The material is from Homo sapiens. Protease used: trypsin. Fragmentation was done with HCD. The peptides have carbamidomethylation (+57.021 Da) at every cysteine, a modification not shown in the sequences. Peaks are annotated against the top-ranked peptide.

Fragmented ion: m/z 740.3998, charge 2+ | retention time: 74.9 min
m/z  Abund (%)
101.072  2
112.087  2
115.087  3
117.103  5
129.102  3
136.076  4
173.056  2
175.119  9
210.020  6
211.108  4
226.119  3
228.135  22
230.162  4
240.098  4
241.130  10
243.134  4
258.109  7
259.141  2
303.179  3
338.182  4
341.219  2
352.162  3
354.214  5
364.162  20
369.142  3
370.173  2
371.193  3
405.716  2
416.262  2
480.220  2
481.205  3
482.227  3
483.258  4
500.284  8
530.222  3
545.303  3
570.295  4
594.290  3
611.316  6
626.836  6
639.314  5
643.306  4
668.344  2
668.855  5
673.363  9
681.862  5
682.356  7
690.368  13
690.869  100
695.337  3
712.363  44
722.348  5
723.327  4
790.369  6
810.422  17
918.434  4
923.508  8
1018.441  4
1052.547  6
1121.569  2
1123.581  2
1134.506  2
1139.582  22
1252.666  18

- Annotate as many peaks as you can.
  Q immonium = 101.072, R-NH3 immonium = 112.087, y1 = 175.119, b2-NH3 = 211.108, b2 = 228.135, internal QE-H2O = 240.098, internal Q[Deamidated]L = 243.134, internal QE = 258.109, y2 = 303.179, b3 = 341.219, internal QEI = 371.193, y6++ = 405.716, y3 = 416.262, y4 = 545.303, y9++ = 570.295, y10++ = 626.836, y5 = 673.363, y11-H2O++ = 681.862, y11-NH3++ = 682.356, y11++ = 690.869, y6 = 810.422, y7 = 923.508, y8 = 1052.547, y9-H2O = 1121.569, y9 = 1139.582, y10 = 1252.666

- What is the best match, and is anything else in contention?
  VQISQ[Deamidated]LHQEIQR
Confidence: 99%

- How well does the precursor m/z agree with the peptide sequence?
  The deviation from the calculated m/z of 740.3993 is +0.6 ppm.

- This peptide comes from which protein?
  Keratin, type II cytoskeletal 78 (KRT78, Q8N1N4), residues 327 to 338.

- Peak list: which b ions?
  b2 and b3.